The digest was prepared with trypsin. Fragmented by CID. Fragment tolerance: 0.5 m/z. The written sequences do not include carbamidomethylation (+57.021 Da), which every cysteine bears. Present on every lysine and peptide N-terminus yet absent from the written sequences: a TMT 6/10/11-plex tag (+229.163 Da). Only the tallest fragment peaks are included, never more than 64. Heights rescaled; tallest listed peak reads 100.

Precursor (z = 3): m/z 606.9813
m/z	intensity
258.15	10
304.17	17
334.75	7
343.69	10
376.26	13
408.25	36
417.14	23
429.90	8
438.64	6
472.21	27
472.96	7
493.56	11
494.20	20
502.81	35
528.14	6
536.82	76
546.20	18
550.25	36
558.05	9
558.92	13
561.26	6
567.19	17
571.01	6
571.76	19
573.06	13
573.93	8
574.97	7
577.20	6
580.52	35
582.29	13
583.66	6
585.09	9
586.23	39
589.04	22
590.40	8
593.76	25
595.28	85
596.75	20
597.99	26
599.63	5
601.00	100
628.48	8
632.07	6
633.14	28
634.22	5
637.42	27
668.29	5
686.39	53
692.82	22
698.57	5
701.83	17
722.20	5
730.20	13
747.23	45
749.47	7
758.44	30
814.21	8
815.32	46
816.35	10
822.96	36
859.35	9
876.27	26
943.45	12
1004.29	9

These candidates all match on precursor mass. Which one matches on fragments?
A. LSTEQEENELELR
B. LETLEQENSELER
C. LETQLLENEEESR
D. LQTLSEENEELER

Final answer: B, LETLEQENSELER.

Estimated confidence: 99%
Fragment ions:
y2: 304.17
b5(2+): 408.25
y3: 417.14
y7(2+): 438.64
b2: 472.21
y8(2+): 502.81
b7(2+): 536.82
y4: 546.20
y9(2+): 567.19
b8(2+): 593.76
precursor-18(3+): 601.00
y5: 633.14
y5 13C: 634.22
b9(2+): 637.42
b4-18: 668.29
b4: 686.39
b10-18(2+): 692.82
b10(2+): 701.83
y6: 747.23
b11-18(2+): 749.47
b11(2+): 758.44
b5: 815.32
b5 13C: 816.35
b12(2+): 822.96
y7: 876.27
b6: 943.45
y8: 1004.29